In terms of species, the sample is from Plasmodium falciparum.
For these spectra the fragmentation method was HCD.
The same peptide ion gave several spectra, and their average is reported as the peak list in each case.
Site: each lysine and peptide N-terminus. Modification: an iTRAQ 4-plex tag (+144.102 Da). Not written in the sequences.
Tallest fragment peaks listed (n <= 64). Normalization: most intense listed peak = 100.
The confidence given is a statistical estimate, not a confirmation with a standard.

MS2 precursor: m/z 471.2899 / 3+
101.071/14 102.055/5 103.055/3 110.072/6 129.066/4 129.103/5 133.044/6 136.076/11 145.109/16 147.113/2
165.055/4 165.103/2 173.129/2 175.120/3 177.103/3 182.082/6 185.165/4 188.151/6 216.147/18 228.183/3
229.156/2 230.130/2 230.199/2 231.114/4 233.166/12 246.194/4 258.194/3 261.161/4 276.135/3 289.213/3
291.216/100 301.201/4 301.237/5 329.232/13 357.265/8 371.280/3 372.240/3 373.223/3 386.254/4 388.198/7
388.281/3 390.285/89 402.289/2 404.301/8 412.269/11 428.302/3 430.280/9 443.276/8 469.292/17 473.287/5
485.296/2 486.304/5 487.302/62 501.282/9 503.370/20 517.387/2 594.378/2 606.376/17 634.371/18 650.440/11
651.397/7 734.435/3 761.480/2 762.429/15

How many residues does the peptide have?
Number of residues: 10.

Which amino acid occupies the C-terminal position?
Lysine [K].

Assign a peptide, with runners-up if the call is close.
1) ALTGFQFIVK: 99%

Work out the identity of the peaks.
291.22 y1
390.29 y2
487.30 b4
503.37 y3
216.15 b1
634.37 b5
469.29 b4-H2O
606.38 a5
145.11 whole tag
762.43 b6
101.07 imm Q
329.23 b2
233.17 internal-FI-CO
412.27 b3-H2O
650.44 y4
430.28 b3
188.15 a1
301.24 a2
261.16 internal-FI
276.14 internal-FQ
734.44 a6
402.29 a3